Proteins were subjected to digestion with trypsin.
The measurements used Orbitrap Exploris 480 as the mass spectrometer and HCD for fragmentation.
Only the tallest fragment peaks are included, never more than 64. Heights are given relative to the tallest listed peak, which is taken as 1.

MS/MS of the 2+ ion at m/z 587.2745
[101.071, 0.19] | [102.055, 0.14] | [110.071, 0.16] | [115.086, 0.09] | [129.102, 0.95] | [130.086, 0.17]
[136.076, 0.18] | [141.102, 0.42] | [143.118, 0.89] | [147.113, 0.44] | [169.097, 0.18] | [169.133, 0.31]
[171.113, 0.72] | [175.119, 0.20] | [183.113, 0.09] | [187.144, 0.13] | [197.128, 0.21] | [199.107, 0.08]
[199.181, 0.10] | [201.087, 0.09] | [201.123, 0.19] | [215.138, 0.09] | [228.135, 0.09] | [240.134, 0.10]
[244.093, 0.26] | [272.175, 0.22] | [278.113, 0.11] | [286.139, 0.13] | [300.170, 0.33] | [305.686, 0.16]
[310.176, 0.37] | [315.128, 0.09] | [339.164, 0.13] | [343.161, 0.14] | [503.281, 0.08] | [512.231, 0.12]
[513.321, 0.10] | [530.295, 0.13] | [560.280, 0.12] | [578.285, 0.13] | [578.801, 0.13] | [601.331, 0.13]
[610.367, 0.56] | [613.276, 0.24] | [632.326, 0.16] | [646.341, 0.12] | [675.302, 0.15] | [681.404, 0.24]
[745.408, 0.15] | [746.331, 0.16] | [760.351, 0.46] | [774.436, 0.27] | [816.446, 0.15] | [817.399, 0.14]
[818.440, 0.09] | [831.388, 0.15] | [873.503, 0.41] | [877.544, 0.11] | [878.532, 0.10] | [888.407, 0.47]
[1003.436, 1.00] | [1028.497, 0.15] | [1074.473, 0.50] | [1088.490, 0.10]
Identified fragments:
y1-H2O 129.102
y1-NH3 130.086
immonium Y 136.076
a2 143.118
y1 147.113
b2 171.113
int. ADG 244.093
b3 286.139
y2 310.176
int. ADGA 315.128
b4 343.161
y4 512.231
y5 613.276
y6 760.351
y7 831.388
y8 888.407
y9 1003.436
y10 1074.473
Rank 1: VADGAFTSDYK
Posterior probability: 99%
Formula: C52H76N12O19 | Share of listed intensity explained: 49% | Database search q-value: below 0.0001 | Precursor neutral mass: 1172.534 Da | Order not shown by the fragments: S8-D9